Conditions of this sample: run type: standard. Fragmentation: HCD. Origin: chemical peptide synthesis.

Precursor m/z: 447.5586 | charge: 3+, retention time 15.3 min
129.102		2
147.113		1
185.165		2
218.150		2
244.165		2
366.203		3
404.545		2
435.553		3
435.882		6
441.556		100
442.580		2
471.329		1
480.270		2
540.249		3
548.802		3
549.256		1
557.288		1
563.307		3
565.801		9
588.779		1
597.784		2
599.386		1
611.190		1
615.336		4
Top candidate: EDHSC[+57.0215]LQKVPK [high]
Chemical formula: C56H93N17O19S
Theoretical neutral mass: 1339.6554 Da
Matched intensity: 80%
Bonds covered: 7 of 10
Peak assignments:
147.113  y1
244.165  y2
471.329  y4
599.386  y5
480.270  y8++
548.802  y9++
366.203  y9+++
404.545  y10+++
549.256  b9++
597.784  b10++
129.102  y1-H2O
611.190  b5-H2O
540.249  b9-H2O++
588.779  b10-H2O++
441.556  parent-H2O+++